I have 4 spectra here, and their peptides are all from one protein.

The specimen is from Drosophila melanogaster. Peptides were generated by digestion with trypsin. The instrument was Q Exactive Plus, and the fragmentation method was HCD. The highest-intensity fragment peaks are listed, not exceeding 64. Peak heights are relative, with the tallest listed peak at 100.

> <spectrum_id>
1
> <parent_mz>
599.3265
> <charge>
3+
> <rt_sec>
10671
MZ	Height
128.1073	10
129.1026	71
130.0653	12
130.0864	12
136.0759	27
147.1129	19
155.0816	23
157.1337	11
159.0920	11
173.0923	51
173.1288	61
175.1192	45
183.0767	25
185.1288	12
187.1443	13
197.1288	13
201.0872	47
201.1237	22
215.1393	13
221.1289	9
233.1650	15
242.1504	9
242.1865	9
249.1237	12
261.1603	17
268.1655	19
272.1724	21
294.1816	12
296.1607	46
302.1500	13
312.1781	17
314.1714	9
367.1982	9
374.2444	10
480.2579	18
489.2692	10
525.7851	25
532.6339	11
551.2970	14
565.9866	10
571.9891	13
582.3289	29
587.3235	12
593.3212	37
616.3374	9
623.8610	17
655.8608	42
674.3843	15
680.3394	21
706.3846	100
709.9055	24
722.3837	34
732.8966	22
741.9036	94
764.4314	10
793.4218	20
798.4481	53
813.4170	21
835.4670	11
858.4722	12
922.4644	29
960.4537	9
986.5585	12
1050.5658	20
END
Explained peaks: y(1) at 175.1192 | y(4) at 551.2970 | y(5) at 680.3394 | y(6) at 793.4218 | y(7) at 922.4644 | y(8) at 1050.5658 | y(8)++ at 525.7851 | y(9)++ at 582.3289 | y(10)++ at 655.8608 | y(11)++ at 706.3846 | y(12)++ at 741.9036 | y(13)++ at 798.4481 | y(13)+++ at 532.6339 | b(2) at 201.0872 | b(3) at 314.1714 | y(5)-CH4SO at 616.3374 | y(7)-CH4SO at 858.4722 | y(8)-CH4SO at 986.5585 | y(10)-CH4SO++ at 623.8610 | y(11)-CH4SO++ at 674.3843 | y(12)-CH4SO++ at 709.9055 | y(12)-H2O++ at 732.8966 | b(2)-H2O at 183.0767 | b(3)-H2O at 296.1607 | b(4)-H2O at 367.1982 | a(2) at 173.0923 | precursor-H2O+++ at 593.3212 | int(AL-CO) at 157.1337 | int(AL) at 185.1288 | int(TF-CO) at 221.1289 | int(FI-CO) at 233.1650 | int(IK) at 242.1865 | int(TF) at 249.1237 | int(FI) at 261.1603
Peptide: EALATFIKELETM[Oxidation]KR (confidence 99%)

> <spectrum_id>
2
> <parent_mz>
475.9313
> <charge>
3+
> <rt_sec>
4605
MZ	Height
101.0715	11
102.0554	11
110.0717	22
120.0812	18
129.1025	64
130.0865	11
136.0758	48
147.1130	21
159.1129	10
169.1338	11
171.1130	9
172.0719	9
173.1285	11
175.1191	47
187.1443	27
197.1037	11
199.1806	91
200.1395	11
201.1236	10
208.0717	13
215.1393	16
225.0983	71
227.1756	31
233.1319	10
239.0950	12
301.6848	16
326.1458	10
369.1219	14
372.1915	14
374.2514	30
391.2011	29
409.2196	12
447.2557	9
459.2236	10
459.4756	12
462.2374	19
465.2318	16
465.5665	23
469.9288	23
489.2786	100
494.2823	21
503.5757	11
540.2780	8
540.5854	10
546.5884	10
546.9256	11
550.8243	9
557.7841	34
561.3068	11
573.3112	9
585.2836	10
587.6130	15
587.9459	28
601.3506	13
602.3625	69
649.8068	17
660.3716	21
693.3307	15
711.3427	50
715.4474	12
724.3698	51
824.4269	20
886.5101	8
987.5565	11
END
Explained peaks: y(1) at 175.1191 | y(3) at 374.2514 | y(4) at 489.2786 | y(5) at 602.3625 | y(5)++ at 301.6848 | y(6) at 715.4474 | y(8) at 886.5101 | y(9) at 987.5565 | y(9)++ at 494.2823 | y(10)++ at 550.8243 | y(11)++ at 601.3506 | b(2) at 225.0983 | b(3) at 326.1458 | b(5) at 540.2780 | b(7) at 711.3427 | b(8) at 824.4269 | b(7)-H2O at 693.3307 | a(2) at 197.1037 | precursor-H2O+++ at 469.9288 | int(GN) at 172.0719 | int(TL-CO) at 187.1443 | int(LL-CO) at 199.1806 | int(AK) at 200.1395 | int(TL) at 215.1393 | int(LL) at 227.1756 | imm. H at 110.0717
Peptide: SHTLTGNLLDAKR (confidence 99%)

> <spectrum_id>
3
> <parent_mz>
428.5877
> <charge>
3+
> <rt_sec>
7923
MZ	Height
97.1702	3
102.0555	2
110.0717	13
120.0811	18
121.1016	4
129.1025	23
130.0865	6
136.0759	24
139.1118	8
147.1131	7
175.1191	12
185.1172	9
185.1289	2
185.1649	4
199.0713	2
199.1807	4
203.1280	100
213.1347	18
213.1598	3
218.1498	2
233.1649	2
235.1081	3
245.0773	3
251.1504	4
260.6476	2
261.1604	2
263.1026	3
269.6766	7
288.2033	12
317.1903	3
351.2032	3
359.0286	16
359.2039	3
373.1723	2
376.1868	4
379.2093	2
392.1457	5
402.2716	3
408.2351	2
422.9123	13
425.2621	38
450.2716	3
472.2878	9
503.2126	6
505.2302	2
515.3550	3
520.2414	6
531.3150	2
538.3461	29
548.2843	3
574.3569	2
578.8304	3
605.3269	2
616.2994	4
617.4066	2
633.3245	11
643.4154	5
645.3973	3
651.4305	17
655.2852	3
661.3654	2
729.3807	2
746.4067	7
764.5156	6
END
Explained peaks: y(1) at 175.1191 | y(2) at 288.2033 | y(3) at 425.2621 | y(3)++ at 213.1347 | y(4) at 538.3461 | y(4)++ at 269.6766 | y(5) at 651.4305 | y(6) at 764.5156 | b(3) at 373.1723 | b(4) at 520.2414 | b(5) at 633.3245 | b(6) at 746.4067 | y(3)-NH3 at 408.2351 | y(4)-NH3++ at 261.1604 | b(4)-NH3 at 503.2126 | b(5)-NH3 at 616.2994 | b(6)-NH3 at 729.3807 | a(5) at 605.3269 | precursor-NH3+++ at 422.9123 | int(DF-CO) at 235.1081 | int(ED) at 245.0773 | int(IH) at 251.1504 | int(DF) at 263.1026 | int(DFL) at 376.1868 | int(EDF) at 392.1457 | int(EDFL) at 505.2302 | imm. E at 102.0555 | imm. H at 110.0717 | imm. F at 120.0811
Peptide: KEDFLLIHIR (confidence 99%)

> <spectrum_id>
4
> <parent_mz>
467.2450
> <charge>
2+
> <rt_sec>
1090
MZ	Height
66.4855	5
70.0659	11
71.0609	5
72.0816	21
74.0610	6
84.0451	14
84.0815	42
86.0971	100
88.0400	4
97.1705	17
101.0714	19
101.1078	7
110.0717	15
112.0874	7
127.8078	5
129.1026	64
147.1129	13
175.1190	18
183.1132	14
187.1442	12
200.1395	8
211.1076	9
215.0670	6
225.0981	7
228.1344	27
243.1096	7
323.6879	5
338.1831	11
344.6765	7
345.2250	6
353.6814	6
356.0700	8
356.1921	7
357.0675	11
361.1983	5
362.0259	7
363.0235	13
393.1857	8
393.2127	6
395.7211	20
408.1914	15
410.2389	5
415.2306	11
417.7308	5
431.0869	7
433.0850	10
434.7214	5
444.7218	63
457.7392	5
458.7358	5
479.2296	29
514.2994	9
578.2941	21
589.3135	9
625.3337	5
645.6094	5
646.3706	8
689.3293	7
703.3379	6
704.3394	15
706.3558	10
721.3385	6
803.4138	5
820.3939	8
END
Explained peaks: y(1) at 147.1129 | y(3) at 408.1914 | y(4) at 479.2296 | y(5) at 578.2941 | y(6) at 706.3558 | y(6)++ at 353.6814 | y(7) at 820.3939 | b(2) at 228.1344 | b(3) at 356.1921 | y(1)-H2O at 129.1026 | y(4)-CH4SO at 415.2306 | y(5)-CH4SO at 514.2994 | y(6)-NH3 at 689.3293 | b(2)-NH3 at 211.1076 | b(3)-H2O at 338.1831 | a(2) at 200.1395 | precursor-NH3++ at 458.7358 | imm. V at 72.0816 | imm. Q-NH3 at 84.0451 | imm. K-NH3 at 84.0815 | imm. L/I at 86.0971 | imm. Q at 101.0714 | imm. K at 101.1078
Peptide: LNQVANM[Oxidation]K (confidence 99%)

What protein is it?
Protein MBD-R2 (MBD-R2, Q9VGA4).

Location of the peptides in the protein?
KEDFLLIHIR (653-662), SHTLTGNLLDAKR (1009-1021), EALATFIKELETMKR (1134-1148), LNQVANMK (1152-1159).

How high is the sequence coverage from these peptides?
Coverage = 46/1169 residues = 4%.